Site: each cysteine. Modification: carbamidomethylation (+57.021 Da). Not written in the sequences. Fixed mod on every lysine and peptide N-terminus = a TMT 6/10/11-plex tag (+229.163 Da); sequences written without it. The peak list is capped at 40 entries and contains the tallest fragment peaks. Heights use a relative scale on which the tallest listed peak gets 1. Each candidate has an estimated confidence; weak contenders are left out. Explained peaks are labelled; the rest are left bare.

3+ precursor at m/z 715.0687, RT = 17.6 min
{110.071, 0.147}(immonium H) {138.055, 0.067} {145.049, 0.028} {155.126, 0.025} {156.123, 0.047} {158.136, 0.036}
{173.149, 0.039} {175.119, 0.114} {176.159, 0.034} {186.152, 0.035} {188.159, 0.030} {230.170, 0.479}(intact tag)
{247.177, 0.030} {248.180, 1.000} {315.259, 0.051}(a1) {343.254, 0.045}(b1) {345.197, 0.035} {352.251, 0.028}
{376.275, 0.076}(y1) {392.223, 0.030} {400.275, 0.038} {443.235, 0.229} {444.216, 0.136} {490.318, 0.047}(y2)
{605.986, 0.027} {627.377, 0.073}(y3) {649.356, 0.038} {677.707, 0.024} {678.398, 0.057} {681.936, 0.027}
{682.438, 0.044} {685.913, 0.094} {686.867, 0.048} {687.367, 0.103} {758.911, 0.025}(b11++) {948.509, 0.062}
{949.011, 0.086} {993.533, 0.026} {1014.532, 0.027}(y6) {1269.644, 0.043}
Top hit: ISAHLQHLHLDHNK + a sodium ion in place of a proton (+21.982 Da) (site open) - 40%
Measured neutral mass: 2142.184 Da

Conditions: Biological source: Homo sapiens. Cross-sectional case-control study comparing the corneal stroma proteome of eyes with low versus high myopia, using lenticules removed during small incision lenticule extraction surgery. Nine eyes per group were pooled into three mixtures per group, labelled with TMT and analysed together in one multiplex split into fractions; key proteins were validated by PRM. Experimental condition: run type: fraction series; material: corneal stroma tissue (surgical lenticule); clinical group: myopia; tmt channels: low myopia (3 pools) and high myopia (3 pools); fraction: fraction 14. Peptides were produced with trypsin as the protease. Mass spectrometer Q Exactive, fragmentation HCD.